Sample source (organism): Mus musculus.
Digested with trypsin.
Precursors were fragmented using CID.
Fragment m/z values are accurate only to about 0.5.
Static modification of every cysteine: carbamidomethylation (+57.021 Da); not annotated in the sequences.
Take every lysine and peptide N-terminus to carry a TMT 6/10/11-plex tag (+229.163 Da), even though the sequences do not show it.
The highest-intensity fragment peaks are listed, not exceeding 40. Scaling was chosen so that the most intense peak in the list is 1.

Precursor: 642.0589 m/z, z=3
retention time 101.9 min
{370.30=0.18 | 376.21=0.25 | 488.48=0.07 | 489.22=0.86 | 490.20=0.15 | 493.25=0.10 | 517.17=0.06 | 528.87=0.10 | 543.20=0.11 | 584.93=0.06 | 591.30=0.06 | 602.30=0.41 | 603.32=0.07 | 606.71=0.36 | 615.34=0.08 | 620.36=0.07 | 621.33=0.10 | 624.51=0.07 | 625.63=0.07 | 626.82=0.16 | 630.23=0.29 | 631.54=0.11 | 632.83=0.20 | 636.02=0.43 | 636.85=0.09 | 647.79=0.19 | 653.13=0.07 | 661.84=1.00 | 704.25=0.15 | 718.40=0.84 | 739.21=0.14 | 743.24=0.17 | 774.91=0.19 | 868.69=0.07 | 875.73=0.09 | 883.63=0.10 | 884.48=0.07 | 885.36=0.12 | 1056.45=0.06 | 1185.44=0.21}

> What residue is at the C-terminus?
That is lysine (K).

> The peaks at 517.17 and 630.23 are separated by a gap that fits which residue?
A residue mass of 113.08, that of leucine or isoleucine (L/I), matches the observed gap of 113.06.

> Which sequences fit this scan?
STVLINQAEHILK
Confidence: 0.99

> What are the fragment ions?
[(370.30, "y4^2"), (376.21, "y1"), (489.22, "y2"), (490.20, "y2 iso1"), (493.25, "b7^2"), (517.17, "b3"), (528.87, "b8^2"), (591.30, "y8^2"), (602.30, "y3"), (603.32, "y3 iso1"), (630.23, "b4"), (636.02, "precursor-H2O^3"), (647.79, "y9^2"), (661.84, "b10^2"), (704.25, "y10^2"), (718.40, "b11^2"), (739.21, "y4"), (743.24, "b5"), (774.91, "b12^2"), (1056.45, "b8"), (1185.44, "b9")]

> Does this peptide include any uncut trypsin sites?
No site was missed.

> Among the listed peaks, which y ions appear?
y1, y2, y3, y4, y8, y9 and y10.

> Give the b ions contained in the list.
b3, b4, b5, b7, b8, b9, b10, b11 and b12.